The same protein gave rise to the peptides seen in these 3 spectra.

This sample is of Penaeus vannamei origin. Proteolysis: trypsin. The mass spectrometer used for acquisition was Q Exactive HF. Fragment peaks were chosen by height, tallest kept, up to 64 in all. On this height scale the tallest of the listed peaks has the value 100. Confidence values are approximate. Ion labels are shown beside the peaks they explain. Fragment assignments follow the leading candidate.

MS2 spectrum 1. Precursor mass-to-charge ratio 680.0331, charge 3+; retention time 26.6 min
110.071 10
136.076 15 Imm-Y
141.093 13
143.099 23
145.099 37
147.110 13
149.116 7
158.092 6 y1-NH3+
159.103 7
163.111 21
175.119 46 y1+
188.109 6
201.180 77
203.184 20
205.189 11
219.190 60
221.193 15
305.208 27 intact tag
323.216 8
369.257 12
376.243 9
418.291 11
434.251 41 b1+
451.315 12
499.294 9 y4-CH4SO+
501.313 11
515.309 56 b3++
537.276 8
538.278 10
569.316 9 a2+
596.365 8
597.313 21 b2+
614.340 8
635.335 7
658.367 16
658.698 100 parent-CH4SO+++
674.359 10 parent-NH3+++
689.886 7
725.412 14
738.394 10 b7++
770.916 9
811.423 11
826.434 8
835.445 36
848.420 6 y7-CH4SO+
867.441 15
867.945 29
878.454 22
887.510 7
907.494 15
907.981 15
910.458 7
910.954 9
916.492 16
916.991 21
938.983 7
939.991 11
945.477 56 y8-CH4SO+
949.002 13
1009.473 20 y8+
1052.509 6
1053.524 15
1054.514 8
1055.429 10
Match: [+304.2054]-EYK[+304.2054]PGYEM[+15.9949]LQR, high, 99%

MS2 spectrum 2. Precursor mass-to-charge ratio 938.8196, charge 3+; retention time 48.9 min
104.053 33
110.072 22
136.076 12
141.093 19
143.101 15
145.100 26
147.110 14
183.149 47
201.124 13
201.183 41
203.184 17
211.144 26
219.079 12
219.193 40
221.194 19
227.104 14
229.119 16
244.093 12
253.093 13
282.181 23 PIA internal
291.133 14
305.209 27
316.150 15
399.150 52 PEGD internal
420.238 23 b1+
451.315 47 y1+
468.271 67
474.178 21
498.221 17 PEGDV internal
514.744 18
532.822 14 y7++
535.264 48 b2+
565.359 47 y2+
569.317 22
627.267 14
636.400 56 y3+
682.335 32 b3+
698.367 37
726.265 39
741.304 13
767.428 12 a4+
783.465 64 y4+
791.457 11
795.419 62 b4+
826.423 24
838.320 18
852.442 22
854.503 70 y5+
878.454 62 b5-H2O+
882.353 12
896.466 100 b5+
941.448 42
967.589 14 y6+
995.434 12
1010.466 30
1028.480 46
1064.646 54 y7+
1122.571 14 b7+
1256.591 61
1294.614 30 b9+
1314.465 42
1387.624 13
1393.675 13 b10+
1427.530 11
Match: [+304.2054]-DDFLTPEGDVENNPIAFANK[+304.2054], high, 99%

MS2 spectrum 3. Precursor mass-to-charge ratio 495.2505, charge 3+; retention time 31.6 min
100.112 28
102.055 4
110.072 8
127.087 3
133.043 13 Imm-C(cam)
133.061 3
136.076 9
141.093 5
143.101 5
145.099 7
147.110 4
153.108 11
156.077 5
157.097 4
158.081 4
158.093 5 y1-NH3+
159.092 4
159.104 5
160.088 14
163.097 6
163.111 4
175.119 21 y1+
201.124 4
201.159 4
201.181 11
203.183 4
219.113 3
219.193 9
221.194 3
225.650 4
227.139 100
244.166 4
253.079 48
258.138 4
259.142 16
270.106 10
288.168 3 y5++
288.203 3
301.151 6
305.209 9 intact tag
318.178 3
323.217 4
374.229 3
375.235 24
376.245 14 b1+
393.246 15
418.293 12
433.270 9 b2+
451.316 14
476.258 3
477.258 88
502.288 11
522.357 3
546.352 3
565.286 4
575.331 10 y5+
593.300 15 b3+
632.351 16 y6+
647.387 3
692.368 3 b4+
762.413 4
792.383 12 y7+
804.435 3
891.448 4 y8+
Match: [+304.2054]-AGC[+57.0215]VC[+57.0215]GPGFVR, high, 99%

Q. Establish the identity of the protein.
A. Hemocytin (C7M84_019117, A0A3R7QC43).

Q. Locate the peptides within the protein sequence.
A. DDFLTPEGDVENNPIAFANK (163-182), EYKPGYEMLQR (347-357), AGCVCGPGFVR (426-436).

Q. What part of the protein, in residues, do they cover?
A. 42 of 890 residues (5%).